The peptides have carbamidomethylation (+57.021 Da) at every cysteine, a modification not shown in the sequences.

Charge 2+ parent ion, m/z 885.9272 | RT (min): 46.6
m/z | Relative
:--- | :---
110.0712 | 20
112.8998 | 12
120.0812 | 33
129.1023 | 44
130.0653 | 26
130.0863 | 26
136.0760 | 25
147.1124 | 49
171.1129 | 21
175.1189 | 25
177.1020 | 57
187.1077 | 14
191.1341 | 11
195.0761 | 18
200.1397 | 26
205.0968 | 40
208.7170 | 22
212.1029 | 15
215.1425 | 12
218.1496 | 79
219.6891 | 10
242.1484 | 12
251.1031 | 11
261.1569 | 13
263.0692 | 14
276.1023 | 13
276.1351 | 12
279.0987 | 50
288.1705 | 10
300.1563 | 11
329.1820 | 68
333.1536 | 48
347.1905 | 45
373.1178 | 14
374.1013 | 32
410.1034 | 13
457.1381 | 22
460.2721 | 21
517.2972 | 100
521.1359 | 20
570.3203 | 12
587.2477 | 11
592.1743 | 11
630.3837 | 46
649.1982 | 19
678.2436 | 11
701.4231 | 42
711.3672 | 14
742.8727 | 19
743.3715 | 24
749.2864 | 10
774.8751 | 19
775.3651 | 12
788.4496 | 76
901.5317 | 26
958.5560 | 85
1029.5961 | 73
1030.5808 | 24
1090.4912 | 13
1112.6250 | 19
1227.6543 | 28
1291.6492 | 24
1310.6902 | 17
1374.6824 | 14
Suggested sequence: GFQM[Oxidation]DM[Oxidation]AGLSALGLEAK - almost certain, 99%
Modifications: oxidation on M4 and oxidation on M6 | Bonds covered: 14 of 16 | Neutral mass: 1769.840 Da
What each peak is:
m/z 120.0812: immonium F
m/z 129.1023: y1-H2O
m/z 130.0863: y1-NH3
m/z 147.1124: y1
m/z 171.1129: int(GL)
m/z 177.1020: a2
m/z 200.1397: y2-H2O
m/z 205.0968: b2
m/z 218.1496: y2
m/z 242.1484: int(AGL)
m/z 263.0692: int(M[Oxidation]D)
m/z 276.1023: int(QM[Oxidation])
m/z 276.1351: int(FQ)
m/z 300.1563: int(GLE)
m/z 329.1820: y3-H2O
m/z 333.1536: b3
m/z 347.1905: y3
m/z 410.1034: int(M[Oxidation]DM[Oxidation])
m/z 460.2721: y4
m/z 517.2972: y5
m/z 630.3837: y6
m/z 701.4231: y7
m/z 749.2864: b7-CH4SO
m/z 774.8751: y15-H2O 2+
m/z 775.3651: y15-NH3 2+
m/z 788.4496: y8
m/z 901.5317: y9
m/z 958.5560: y10
m/z 1029.5961: y11
m/z 1112.6250: y12-CH4SO
m/z 1227.6543: y13-CH4SO
m/z 1291.6492: y13
m/z 1374.6824: y14-CH4SO

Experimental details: Digest: trypsin. Acquisition: HCD on Q Exactive.